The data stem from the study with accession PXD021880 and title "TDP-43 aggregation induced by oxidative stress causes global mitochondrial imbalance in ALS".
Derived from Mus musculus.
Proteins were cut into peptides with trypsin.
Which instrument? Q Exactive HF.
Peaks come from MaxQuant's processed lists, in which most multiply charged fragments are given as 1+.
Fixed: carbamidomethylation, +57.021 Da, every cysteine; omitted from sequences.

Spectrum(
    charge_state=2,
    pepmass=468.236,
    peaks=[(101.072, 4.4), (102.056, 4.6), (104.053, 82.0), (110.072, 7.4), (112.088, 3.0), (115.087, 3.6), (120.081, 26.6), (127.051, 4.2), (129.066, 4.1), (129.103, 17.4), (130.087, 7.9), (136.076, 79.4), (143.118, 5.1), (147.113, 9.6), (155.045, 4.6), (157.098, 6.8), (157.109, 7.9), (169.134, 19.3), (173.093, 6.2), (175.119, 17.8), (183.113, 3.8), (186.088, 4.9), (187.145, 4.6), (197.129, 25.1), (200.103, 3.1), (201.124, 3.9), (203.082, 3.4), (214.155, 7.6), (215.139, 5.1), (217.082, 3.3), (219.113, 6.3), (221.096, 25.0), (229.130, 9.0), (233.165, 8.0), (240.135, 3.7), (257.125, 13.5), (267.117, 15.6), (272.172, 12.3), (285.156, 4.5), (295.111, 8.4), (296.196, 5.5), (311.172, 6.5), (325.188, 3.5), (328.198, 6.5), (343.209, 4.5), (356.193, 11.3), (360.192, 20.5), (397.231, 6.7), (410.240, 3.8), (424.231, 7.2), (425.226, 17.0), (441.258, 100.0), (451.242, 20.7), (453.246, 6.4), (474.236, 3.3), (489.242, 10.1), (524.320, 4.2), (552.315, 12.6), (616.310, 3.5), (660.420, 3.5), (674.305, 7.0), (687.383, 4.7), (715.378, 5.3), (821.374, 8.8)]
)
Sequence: VGAGAPVYMA, 0.80
Observed mass: 934.457 Da
Peak annotations:
y2 221.096
b2 157.098
b4 285.156
b5 356.193
b6 453.246
b7 552.315
b8 715.378
a2 129.103
a5 328.198
a7 524.320
a8 687.383
int(GAG) 186.088
int(AGA) 200.103
int(GAGA) 257.125
int(GAPV) 325.188
int(PVY) 360.192
M immonium 104.053
Y immonium 136.076